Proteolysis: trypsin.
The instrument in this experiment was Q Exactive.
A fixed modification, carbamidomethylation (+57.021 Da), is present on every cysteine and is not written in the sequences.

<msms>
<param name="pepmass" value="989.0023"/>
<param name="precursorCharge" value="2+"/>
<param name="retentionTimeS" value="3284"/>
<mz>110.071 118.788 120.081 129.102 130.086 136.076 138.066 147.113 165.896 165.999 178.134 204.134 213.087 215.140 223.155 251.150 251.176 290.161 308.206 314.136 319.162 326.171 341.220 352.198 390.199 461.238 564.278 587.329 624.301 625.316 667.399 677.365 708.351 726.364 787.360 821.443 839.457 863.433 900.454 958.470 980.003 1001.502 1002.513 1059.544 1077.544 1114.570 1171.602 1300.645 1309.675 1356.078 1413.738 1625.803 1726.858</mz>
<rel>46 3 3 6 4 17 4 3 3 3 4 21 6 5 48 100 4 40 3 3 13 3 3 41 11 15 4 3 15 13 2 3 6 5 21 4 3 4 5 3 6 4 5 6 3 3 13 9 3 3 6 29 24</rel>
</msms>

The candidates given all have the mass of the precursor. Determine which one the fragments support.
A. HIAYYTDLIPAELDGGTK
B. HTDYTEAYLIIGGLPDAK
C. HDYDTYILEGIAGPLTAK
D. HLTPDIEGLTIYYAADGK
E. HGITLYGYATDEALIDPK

It's D: HLTPDIEGLTIYYAADGK.

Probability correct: 99%
Fragment ions:
Imm-H 110.071
y1-18 129.102
y1-17 130.086
Imm-Y 136.076
y1 147.113
y2 204.134
internal PD 213.087
internal LT 215.140
a2 223.155
b2 251.150
internal TPD 314.136
y3 319.162
internal PDI 326.171
b3 352.198
y4 390.199
y5 461.238
b5 564.278
y6 624.301
b6 677.365
y7 787.360
b8 863.433
y8 900.454
prec-18(2+) 980.003
y9 1001.502
b10-18 1059.544
b10 1077.544
y10 1114.570
y11 1171.602
y12 1300.645
y13 1413.738
y15 1625.803
y16 1726.858